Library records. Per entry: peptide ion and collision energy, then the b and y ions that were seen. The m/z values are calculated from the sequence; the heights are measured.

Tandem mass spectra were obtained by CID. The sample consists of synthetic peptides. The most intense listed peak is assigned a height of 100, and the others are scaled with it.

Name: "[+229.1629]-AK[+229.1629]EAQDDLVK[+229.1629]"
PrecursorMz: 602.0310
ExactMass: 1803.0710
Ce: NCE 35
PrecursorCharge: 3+
mz: [301.21, 376.28, 394.26, 429.78, 473.77, 475.34, 493.81, 509.29, 551.32, 573.81, 588.43, 608.83, 658.47, 665.37, 703.46, 714.91, 752.44, 787.51, 818.48, 858.54, 946.54, 986.60, 1017.58, 1101.63, 1146.62, 1329.74]
intensity: [5, 27, 30, 13, 4, 24, 19, 3, 100, 33, 57, 51, 5, 29, 36, 13, 2, 21, 13, 5, 5, 2, 8, 2, 2, 2]
ion: ["b1", "y1", "b3^2+", "b4^2+", "y6^2+", "y2", "b5^2+", "y7^2+", "b6^2+", "y8^2+", "y3", "b7^2+", "b2", "b8^2+", "y4", "b9^2+", "y9^2+", "b3", "y5", "b4", "y6", "b5", "y7", "b6", "y8", "b8"]

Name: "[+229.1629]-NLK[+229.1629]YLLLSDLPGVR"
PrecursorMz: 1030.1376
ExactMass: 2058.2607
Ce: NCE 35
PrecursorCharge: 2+
mz: [331.21, 344.21, 428.26, 457.30, 541.35, 656.37, 658.94, 702.45, 743.40, 759.97, 801.99, 814.56, 816.51, 856.49, 858.53, 865.04, 893.55, 943.08, 969.57, 977.62, 1082.66, 1090.70, 1203.79, 1245.72, 1316.87, 1403.90, 1518.93, 1602.98, 1632.01, 1716.06, 1885.16]
intensity: [1, 3, 11, 3, 100, 4, 4, 2, 7, 23, 5, 18, 10, 11, 10, 2, 5, 11, 12, 16, 9, 18, 21, 15, 17, 5, 98, 5, 11, 2, 6]
ion: ["y3", "b1", "y4", "b2", "y5", "y6", "b7^2+", "b8^2+", "y7", "b9^2+", "y12^2+", "b3", "b10^2+", "y8", "y13^2+", "b11^2+", "b12^2+", "b13^2+", "y9", "b4", "y10", "b5", "b6", "y11", "b7", "b8", "b9", "y12", "b10", "y13", "b13"]

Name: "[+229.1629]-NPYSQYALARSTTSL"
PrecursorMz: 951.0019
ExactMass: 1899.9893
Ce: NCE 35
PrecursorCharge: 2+
mz: [344.21, 441.27, 460.26, 508.26, 541.80, 604.33, 605.82, 649.34, 664.36, 691.36, 697.37, 735.40, 740.89, 779.40, 791.41, 819.42, 841.94, 848.48, 885.45, 919.52, 982.48, 1053.52, 1082.58, 1166.60, 1210.64, 1237.64, 1297.67, 1393.74, 1460.74, 1557.79]
intensity: [48, 6, 1, 2, 1, 17, 6, 1, 12, 13, 23, 15, 6, 5, 17, 31, 21, 16, 51, 100, 16, 30, 21, 21, 12, 12, 24, 2, 5, 92]
ion: ["b1", "b2", "y9^2+", "y5", "y10^2+", "b3", "y11^2+", "y12^2+", "y6", "b4", "b10^2+", "y7", "b11^2+", "y14^2+", "b12^2+", "b5", "b13^2+", "y8", "b14^2+", "y9", "b6", "b7", "y10", "b8", "y11", "b9", "y12", "b10", "y13", "y14"]

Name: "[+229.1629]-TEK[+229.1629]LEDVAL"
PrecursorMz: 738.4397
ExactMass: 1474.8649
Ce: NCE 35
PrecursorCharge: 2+
mz: [460.26, 465.80, 530.33, 587.84, 637.37, 659.36, 672.89, 1016.62]
intensity: [2, 3, 11, 100, 25, 4, 45, 3]
ion: ["b2", "b4^2+", "b5^2+", "b6^2+", "b7^2+", "y6", "b8^2+", "y7"]

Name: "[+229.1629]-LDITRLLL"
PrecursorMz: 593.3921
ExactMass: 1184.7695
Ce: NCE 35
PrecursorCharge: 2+
mz: [245.19, 257.69, 414.76, 471.30, 514.37, 527.84, 571.37, 672.41, 828.51, 941.60, 1054.68]
intensity: [4, 1, 16, 47, 7, 100, 94, 5, 5, 18, 3]
ion: ["y2", "y4^2+", "b5^2+", "b6^2+", "y4", "b7^2+", "b3", "b4", "b5", "b6", "b7"]

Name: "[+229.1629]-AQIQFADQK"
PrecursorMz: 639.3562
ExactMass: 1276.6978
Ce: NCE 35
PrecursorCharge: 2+
mz: [231.12, 275.17, 301.21, 390.20, 429.27, 461.24, 489.26, 542.35, 608.30, 670.41, 736.36, 817.48, 849.45, 888.51, 977.51, 1003.54, 1131.60]
intensity: [1, 14, 3, 5, 12, 11, 5, 15, 100, 37, 2, 23, 2, 23, 2, 92, 15]
ion: ["y4^2+", "y2", "b1", "y3", "b2", "y4", "y8^2+", "b3", "y5", "b4", "y6", "b5", "y7", "b6", "y8", "b7", "b8"]

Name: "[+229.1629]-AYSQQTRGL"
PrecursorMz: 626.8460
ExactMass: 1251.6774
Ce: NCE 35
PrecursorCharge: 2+
mz: [223.64, 301.21, 345.22, 351.70, 395.21, 446.27, 464.27, 476.75, 532.79, 551.30, 561.30, 574.33, 679.36, 702.39, 789.42, 807.42, 908.47, 952.48]
intensity: [2, 18, 6, 4, 4, 10, 22, 4, 100, 20, 22, 10, 24, 10, 31, 37, 18, 37]
ion: ["y4^2+", "b1", "y3", "y6^2+", "y7^2+", "y4", "b2", "y8^2+", "b7^2+", "b3", "b8^2+", "y5", "b4", "y6", "y7", "b5", "b6", "y8"]

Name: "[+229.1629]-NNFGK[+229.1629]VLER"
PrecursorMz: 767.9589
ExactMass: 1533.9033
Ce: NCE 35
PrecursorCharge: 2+
mz: [304.16, 344.21, 417.25, 437.29, 458.26, 465.80, 510.31, 516.31, 539.33, 559.84, 596.36, 605.32, 616.38, 662.35, 680.90, 873.57, 930.59, 1019.60, 1077.66, 1118.67, 1191.70, 1231.76, 1360.80]
intensity: [4, 13, 5, 1, 15, 3, 6, 7, 6, 10, 14, 14, 28, 6, 100, 6, 20, 14, 16, 8, 14, 9, 60]
ion: ["y2", "b1", "y3", "y5^2+", "b2", "y6^2+", "b5^2+", "y4", "y7^2+", "b6^2+", "y8^2+", "b3", "b7^2+", "b4", "b8^2+", "y5", "y6", "b5", "y7", "b6", "y8", "b7", "b8"]

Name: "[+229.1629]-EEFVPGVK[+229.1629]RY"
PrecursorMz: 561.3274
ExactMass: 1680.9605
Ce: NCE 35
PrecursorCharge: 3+
mz: [182.08, 338.18, 359.21, 426.27, 474.80, 488.26, 524.33, 597.86, 635.32, 662.38, 672.90, 695.44, 734.39, 750.95, 794.51, 851.53, 888.47, 948.58, 987.53]
intensity: [2, 4, 22, 4, 74, 63, 24, 96, 96, 76, 30, 4, 100, 7, 4, 4, 9, 37, 2]
ion: ["y1", "y2", "b1", "y5^2+", "y6^2+", "b2", "y7^2+", "y8^2+", "b3", "y9^2+", "b8^2+", "y3", "b4", "b9^2+", "y4", "y5", "b6", "y6", "b7"]

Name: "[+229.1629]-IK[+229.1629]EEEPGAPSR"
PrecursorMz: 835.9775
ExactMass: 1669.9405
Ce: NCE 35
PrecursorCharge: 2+
mz: [343.25, 359.20, 430.24, 487.26, 544.32, 584.32, 592.85, 621.36, 656.88, 664.85, 700.51, 705.41, 713.36, 748.92, 829.55, 842.40, 958.60, 971.44, 1087.64, 1241.71, 1312.75, 1328.70, 1496.84]
intensity: [3, 5, 2, 2, 3, 100, 1, 4, 11, 9, 9, 1, 19, 7, 7, 7, 29, 7, 77, 4, 15, 10, 5]
ion: ["b1", "y3", "y4", "y5", "b5^2+", "y6", "b6^2+", "b7^2+", "b8^2+", "y10^2+", "b2", "b9^2+", "y7", "b10^2+", "b3", "y8", "b4", "y9", "b5", "b7", "b8", "y10", "b10"]

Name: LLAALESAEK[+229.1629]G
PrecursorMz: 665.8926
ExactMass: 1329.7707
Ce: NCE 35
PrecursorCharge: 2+
mz: [298.21, 369.25, 433.30, 482.33, 517.29, 552.81, 562.34, 609.35, 611.38, 628.38, 633.38, 698.41, 720.41, 769.45, 849.45, 898.49, 962.54, 1033.57, 1104.61]
intensity: [2, 4, 10, 5, 1, 4, 20, 2, 11, 100, 19, 4, 15, 8, 14, 6, 4, 2, 1]
ion: ["b3", "b4", "y2", "b5", "y8^2+", "y9^2+", "y3", "y10^2+", "b6", "b10^2+", "y4", "b7", "y5", "b8", "y6", "b9", "y7", "y8", "y9"]

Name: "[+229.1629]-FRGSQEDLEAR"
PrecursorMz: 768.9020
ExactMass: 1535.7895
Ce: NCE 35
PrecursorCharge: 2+
mz: [246.16, 377.24, 467.75, 488.28, 525.26, 533.34, 580.79, 590.36, 603.31, 646.33, 681.85, 732.35, 805.45, 860.41, 934.49, 947.44, 1004.46, 1049.52, 1162.61, 1291.65, 1362.69]
intensity: [30, 2, 2, 84, 13, 8, 2, 1, 18, 15, 17, 2, 3, 2, 16, 2, 17, 100, 3, 50, 14]
ion: ["y2", "b1", "b6^2+", "y4", "b7^2+", "b2", "y10^2+", "b3", "y5", "b9^2+", "b10^2+", "y6", "b5", "y7", "b6", "y8", "y9", "b7", "b8", "b9", "b10"]

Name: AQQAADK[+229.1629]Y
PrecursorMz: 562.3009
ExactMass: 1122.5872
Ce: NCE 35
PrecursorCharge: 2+
mz: [182.08, 200.10, 328.16, 363.21, 399.20, 462.75, 470.24, 471.76, 526.78, 539.34, 585.26, 654.37, 725.40, 796.44, 924.50, 942.52]
intensity: [4, 5, 6, 2, 14, 34, 12, 100, 12, 40, 3, 16, 17, 12, 10, 9]
ion: ["y1", "b2", "b3", "y4^2+", "b4", "y6^2+", "b5", "b7^2+", "y7^2+", "y2", "b6", "y3", "y4", "y5", "y6", "b7"]